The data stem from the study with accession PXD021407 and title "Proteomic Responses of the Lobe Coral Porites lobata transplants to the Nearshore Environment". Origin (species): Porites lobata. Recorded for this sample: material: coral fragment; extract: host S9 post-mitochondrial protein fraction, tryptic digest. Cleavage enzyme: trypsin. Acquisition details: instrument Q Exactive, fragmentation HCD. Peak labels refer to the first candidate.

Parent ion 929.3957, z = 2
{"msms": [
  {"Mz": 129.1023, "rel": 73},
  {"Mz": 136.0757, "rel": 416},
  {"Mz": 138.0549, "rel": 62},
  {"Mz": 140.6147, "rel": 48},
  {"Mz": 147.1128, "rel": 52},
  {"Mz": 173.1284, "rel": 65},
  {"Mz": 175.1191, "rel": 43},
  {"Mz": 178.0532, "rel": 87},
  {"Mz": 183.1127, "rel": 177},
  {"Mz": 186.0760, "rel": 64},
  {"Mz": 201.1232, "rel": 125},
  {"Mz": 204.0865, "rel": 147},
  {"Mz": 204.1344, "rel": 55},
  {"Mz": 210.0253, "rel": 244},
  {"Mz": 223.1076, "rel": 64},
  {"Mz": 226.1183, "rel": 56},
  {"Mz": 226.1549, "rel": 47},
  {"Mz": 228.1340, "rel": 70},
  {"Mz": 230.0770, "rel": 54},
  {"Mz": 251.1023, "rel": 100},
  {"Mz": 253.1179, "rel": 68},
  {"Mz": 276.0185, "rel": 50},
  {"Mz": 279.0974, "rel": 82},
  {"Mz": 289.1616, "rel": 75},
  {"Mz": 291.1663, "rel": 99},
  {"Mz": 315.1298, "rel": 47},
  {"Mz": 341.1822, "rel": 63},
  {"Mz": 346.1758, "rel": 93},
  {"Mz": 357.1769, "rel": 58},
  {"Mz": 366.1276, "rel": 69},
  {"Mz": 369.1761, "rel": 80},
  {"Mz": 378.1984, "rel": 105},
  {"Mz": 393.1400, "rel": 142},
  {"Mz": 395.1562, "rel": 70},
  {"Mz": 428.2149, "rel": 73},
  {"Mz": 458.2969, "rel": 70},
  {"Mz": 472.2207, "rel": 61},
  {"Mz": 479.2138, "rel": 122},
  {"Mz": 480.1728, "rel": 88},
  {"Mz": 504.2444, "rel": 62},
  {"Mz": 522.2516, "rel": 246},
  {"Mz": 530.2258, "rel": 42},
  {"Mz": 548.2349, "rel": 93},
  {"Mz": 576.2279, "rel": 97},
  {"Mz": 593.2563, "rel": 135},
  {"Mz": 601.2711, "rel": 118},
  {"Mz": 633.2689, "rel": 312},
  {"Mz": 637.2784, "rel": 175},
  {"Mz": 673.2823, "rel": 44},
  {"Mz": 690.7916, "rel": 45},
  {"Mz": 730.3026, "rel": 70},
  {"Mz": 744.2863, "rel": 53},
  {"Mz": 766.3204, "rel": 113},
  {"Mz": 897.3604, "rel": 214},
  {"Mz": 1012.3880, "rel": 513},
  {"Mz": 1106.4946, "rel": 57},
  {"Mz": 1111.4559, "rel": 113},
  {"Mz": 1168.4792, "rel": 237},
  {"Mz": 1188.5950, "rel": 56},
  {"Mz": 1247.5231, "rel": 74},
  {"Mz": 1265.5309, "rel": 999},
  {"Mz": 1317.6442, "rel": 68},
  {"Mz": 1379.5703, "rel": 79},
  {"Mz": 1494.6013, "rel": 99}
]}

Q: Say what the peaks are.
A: {"147.1128": "y1", "204.1344": "y2", "291.1663": "y3", "378.1984": "y4", "522.2516": "y6", "637.2784": "y7", "766.3204": "y8", "897.3604": "y9", "1012.3880": "y10", "1111.4559": "y11", "1168.4792": "y12", "1265.5309": "y13", "633.2689": "y13^2", "1379.5703": "y14", "1494.6013": "y15", "201.1232": "b2", "479.2138": "b4", "593.2563": "b5", "129.1023": "y1-H2O", "504.2444": "y6-H2O", "1247.5231": "y13-H2O", "183.1127": "b2-H2O", "346.1758": "b3-H2O", "576.2279": "b5-NH3", "673.2823": "b6-NH3", "730.3026": "b7-NH3", "173.1284": "a2", "223.1076": "int. SY-CO", "230.0770": "int. DN", "251.1023": "int. SY", "279.0974": "int. YD", "366.1276": "int. SYD", "369.1761": "int. PGVD", "393.1400": "int. YDN", "480.1728": "int. SYDN", "136.0757": "immonium Y"}

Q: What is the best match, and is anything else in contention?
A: LSYDNPGVDMEDGSSSGK, secure, 99%

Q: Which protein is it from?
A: Uncharacterized protein (PLOB_00042917, A0ABN8MYW0), residues 933 to 950.